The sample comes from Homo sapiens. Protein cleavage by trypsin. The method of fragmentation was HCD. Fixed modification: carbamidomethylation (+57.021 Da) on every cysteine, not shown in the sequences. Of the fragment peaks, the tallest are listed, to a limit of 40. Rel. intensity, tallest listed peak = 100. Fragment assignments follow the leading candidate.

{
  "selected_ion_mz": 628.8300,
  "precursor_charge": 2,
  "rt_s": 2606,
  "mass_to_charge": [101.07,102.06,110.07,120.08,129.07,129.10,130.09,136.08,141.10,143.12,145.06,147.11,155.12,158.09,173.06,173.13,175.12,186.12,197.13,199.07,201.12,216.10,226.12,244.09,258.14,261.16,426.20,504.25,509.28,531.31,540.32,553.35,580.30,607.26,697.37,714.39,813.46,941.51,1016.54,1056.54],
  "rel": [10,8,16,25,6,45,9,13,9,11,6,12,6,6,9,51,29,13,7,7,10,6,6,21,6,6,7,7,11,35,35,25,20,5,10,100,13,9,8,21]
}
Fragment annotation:
mz,ion
158.09,y1-NH3
173.13,a2
175.12,y1
201.12,b2
244.09,int. N[+0.9840]GA
258.14,int. LGS
426.20,b5-H2O
504.25,y5
697.37,y7-NH3
714.39,y7
813.46,y8
941.51,y10
1056.54,y11
Candidate: SLN[+0.9840]GAVPLGSNAR
Confidence in the match: fairly high
Close rivals: nothing close
Modified residues: deamidation on N3; Formula: C52H89N17O19; Explained intensity: 44%; Bond coverage: 6 of 12; Source protein: Activity-dependent neuroprotector homeobox protein (ADNP, Q9H2P0); Protein positions: 204-216; Organism: Homo sapiens; Neutral mass: 1255.645 Da; Stretches of unproven order: S1-L2, G4-A5, P7-L8, G9-A12